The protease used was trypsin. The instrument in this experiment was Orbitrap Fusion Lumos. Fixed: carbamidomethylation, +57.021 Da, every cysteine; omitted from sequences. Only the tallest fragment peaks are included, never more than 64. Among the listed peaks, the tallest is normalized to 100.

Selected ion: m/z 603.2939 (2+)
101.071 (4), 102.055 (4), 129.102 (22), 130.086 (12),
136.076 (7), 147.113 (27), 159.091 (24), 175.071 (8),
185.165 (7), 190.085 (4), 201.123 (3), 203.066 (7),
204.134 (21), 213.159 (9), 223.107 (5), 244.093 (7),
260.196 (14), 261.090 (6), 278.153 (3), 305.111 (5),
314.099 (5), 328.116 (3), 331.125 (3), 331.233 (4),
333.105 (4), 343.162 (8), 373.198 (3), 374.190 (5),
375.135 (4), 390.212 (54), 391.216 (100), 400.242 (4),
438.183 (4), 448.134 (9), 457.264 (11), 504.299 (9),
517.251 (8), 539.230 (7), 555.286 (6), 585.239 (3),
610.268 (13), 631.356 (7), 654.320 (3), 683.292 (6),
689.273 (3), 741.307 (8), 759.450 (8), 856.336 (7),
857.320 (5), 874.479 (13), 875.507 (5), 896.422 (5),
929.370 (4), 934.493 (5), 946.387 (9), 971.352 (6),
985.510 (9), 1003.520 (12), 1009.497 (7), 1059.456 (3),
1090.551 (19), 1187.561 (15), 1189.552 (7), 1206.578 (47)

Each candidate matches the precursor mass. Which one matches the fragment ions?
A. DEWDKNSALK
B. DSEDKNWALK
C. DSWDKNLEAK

B (DSEDKNWALK).

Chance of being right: 0.99
Assignments: 102.055 = Imm-E | 129.102 = y1-H2O | 130.086 = y1-NH3 | 147.113 = y1 | 159.091 = Imm-W | 175.071 = a2 | 203.066 = b2 | 260.196 = y2 | 314.099 = b3-H2O | 331.233 = y3 | 438.183 = b7^2 | 631.356 = y5 | 689.273 = b6 | 759.450 = y6 | 874.479 = y7 | 929.370 = b8-NH3 | 946.387 = b8 | 985.510 = y8-H2O | 1003.520 = y8 | 1090.551 = y9